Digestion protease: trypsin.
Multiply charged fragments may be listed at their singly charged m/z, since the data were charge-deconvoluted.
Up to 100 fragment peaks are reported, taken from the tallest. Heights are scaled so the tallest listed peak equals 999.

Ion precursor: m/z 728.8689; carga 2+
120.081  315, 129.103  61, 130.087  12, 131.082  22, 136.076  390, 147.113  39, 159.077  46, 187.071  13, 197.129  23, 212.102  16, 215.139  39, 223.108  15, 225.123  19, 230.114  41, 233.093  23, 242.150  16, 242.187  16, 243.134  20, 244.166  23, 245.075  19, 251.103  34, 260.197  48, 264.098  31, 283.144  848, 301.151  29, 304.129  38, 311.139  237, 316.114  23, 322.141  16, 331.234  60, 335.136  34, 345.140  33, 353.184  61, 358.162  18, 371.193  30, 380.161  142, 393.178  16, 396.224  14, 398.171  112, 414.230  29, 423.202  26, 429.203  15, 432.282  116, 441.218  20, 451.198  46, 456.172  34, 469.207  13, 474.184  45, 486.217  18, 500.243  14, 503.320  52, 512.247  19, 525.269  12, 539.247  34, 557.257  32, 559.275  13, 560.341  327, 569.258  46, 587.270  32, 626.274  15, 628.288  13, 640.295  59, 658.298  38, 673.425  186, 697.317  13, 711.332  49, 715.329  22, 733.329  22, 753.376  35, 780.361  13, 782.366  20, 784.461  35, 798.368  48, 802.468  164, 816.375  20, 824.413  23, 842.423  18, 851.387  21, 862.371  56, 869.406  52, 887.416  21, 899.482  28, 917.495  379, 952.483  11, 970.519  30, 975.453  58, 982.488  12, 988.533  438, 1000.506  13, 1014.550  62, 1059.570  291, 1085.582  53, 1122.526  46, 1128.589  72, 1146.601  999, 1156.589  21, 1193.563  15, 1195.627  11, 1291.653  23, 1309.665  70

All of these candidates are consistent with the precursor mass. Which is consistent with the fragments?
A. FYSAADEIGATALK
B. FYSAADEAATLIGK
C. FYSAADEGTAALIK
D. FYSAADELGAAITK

Pick A, FYSAADEIGATALK. Matched b and y ions by option: 16 for A, 11 for B, 12 for C and 14 for D.

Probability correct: 0.99
Fragment matches:
ion	m/z
Imm-F	120.081
y1-H2O	129.103
y1-NH3	130.087
int SA-CO	131.082
Imm-Y	136.076
y1	147.113
int SA	159.077
int AD	187.071
int SAA-H2O	212.102
int EI-CO	215.139
int YS-CO	223.108
int EI-H2O	225.123
int SAA	230.114
int YS-H2O	233.093
int IGA	242.150
y2-H2O	242.187
int EI	243.134
int DE	245.075
int YS	251.103
y2	260.197
a2	283.144
int GATA	301.151
int YSA-H2O	304.129
b2	311.139
int ADE	316.114
int YSA	322.141
y3	331.234
int SAAD	345.140
int DEI	358.162
int EIGA	371.193
b3-H2O	380.161
int YSAA	393.178
b3	398.171
y4	432.282
b4-H2O	451.198
b4	469.207
y5	503.320
y6	560.341
y7	673.425
y8-H2O	784.461
y8	802.468
y9-H2O	899.482
y9	917.495
y10-H2O	970.519
y10	988.533
y11	1059.570
y12-H2O	1128.589
y12	1146.601
y13-H2O	1291.653
y13	1309.665